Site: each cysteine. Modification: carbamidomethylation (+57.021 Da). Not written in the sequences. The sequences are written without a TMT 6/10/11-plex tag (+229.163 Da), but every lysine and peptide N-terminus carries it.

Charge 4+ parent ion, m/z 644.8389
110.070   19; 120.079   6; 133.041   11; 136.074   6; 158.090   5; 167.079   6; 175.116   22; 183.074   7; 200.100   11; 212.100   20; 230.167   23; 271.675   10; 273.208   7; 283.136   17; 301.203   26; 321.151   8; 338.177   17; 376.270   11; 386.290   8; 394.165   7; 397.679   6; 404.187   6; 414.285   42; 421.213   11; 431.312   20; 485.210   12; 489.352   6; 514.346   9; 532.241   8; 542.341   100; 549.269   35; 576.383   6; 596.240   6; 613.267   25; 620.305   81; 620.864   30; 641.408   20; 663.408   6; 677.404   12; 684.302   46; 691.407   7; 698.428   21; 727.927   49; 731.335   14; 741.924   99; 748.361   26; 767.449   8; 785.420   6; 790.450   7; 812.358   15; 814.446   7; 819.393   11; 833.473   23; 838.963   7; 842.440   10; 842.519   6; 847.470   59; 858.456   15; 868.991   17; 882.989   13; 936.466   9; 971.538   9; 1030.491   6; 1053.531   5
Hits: {"ALQVGCLLRLEPNAQAQM[Oxidation]YR": "very strong, 99%"}
Monoisotopic mass: 2575.3566 Da
Explained intensity: 76%
Taxon: Mus musculus
Order not shown by the fragments: L8-R9
Identified fragments:
542.34 → b3
741.92 → b11^2
620.31 → y5-CH4SO
847.47 → b13^2
684.30 → y5
414.29 → b2
549.27 → y4-CH4SO
620.86 → b9^2
748.36 → y6-CH4SO
301.20 → b1
613.27 → y4
230.17 → intact tag
175.12 → y1
698.43 → b5
641.41 → b4
212.10 → internal PN
338.18 → y2
283.14 → internal PNA
812.36 → y6
858.46 → b6
882.99 → b14^2
677.40 → b10^2
485.21 → y3
133.04 → Imm-C(cam)
819.39 → y7-CH4SO
200.10 → internal AQ
421.21 → y3-CH4SO
514.35 → a3
971.54 → b7
321.15 → y2-NH3
386.29 → a2
838.96 → b13-NH3^2
273.21 → a1
790.45 → b12^2
596.24 → y4-NH3
1030.49 → y9-CH4SO
136.07 → Imm-Y
158.09 → y1-NH3

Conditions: The sample was prepared from Mus musculus. The digestion used trypsin. Instrument: Orbitrap Exploris 240; fragmentation: HCD.